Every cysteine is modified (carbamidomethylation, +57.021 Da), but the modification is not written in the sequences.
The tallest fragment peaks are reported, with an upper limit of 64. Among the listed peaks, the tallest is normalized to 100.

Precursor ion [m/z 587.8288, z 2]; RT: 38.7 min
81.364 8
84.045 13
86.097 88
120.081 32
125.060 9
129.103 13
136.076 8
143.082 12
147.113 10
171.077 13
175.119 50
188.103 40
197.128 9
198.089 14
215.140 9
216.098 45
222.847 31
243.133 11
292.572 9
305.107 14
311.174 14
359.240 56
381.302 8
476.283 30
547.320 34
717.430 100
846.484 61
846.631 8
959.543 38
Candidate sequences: {"NTLEGLASTIR": "99%"}
Modified residues: none
Molecular formula: C49H87N15O18
Theoretical neutral mass: 1173.6354 Da
Precursor mass error: +6.5 ppm
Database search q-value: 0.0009
Taxon: Sordaria macrospora
Observed mass: 1173.643 Da
Order not shown by the fragments: N1-T2, L3-E4, G5-L6, S8-I10
Fragment assignments:
81.364 8 ?
84.045 13 immonium E-H2O
86.097 88 immonium L/I
120.081 32 ?
125.060 9 ?
129.103 13 ?
136.076 8 ?
143.082 12 ?
147.113 10 ?
171.077 13 ?
175.119 50 y1
188.103 40 a2
197.128 9 internal-TL-H2O
198.089 14 b2-H2O
215.140 9 internal-TL
216.098 45 b2
222.847 31 ?
243.133 11 internal-LE
292.572 9 ?
305.107 14 ?
311.174 14 b3-H2O
359.240 56 ?
381.302 8 ?
476.283 30 y4
547.320 34 y5
717.430 100 y7
846.484 61 ?
846.631 8 ?
959.543 38 y9

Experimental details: The origin of the sample is Sordaria macrospora. Recorded for this sample: genotype: wild type; medium: SWG medium. Digestion protease: trypsin. Note that the data were acquired on Q Exactive HF with HCD fragmentation.